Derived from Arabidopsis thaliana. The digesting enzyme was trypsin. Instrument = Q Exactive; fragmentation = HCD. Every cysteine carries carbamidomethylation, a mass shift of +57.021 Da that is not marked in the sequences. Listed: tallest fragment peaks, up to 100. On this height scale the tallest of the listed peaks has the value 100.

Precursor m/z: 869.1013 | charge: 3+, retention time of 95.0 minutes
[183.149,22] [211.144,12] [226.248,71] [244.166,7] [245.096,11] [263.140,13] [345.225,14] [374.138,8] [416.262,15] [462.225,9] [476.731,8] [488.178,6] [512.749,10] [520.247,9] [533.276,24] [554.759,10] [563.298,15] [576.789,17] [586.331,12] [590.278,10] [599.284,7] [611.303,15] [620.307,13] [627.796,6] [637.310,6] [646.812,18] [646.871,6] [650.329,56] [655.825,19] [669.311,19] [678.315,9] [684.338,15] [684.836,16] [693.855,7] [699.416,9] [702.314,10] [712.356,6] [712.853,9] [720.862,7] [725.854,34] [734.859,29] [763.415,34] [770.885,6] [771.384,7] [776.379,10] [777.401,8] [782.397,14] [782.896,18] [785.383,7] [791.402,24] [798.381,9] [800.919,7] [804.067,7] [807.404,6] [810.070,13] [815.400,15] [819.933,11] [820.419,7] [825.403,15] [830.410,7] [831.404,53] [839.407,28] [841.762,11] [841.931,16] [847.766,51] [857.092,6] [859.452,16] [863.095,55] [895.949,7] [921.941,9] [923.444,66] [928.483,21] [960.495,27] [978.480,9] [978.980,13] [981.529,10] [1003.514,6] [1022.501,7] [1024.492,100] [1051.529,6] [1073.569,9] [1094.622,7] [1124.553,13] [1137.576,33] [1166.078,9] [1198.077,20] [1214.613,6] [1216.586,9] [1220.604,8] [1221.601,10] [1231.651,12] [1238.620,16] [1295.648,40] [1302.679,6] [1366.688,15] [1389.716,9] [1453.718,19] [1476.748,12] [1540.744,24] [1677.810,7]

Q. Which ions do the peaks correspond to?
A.
ion	m/z
y3+	345.225
y4+	416.262
y5+	563.298
y6+	650.329
y7+	763.415
y8+	923.444
y8++	462.225
y9+	1024.492
y9++	512.749
y10+	1137.576
y11+	1238.620
y12+	1295.648
y13+	1366.688
y14+	1453.718
y15+	1540.744
y15++	770.885
y16+	1677.810
y16++	839.407
y17++	895.949
y21++	1124.553
y22++	1198.077
y23+++	831.404
b2+	211.144
b6+	702.314
b7+	815.400
b8+	928.483
b9++	533.276
b10++	576.789
b11++	620.307
b12++	655.825
b13++	684.338
b14++	734.859
b15++	791.402
b16++	841.931
b17++	921.941
b18++	978.480
y6-CH4SO+	586.331
y7-CH4SO+	699.416
y8-CH4SO+	859.452
y9-CH4SO+	960.495
y11-H2O+	1220.604
y12-CH4SO+	1231.651
y13-CH4SO+	1302.679
y14-CH4SO+	1389.716
y15-CH4SO+	1476.748
y16-CH4SO++	807.404
y16-H2O++	830.410
y20-NH3++	1051.529
y22-CH4SO++	1166.078
b11-H2O+	1221.601
b11-H2O++	611.303
b12-H2O++	646.812
b14-H2O++	725.854
b15-H2O++	782.397
b15-NH3++	782.896
a2+	183.149
precursor-CH4SO+++	847.766
precursor-H2O+++	863.095
int(PM[Oxidation])	245.096
int(PM[Oxidation]E)	374.138
int(PM[Oxidation]EN)	488.178
b13++ M+1	684.836
y15++ M+1	771.384
b18++ M+1	978.980

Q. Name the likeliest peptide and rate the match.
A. LPM[Oxidation]ENTLIHSSAGTLTCLSM[Oxidation]AGIR
P(correct): 0.99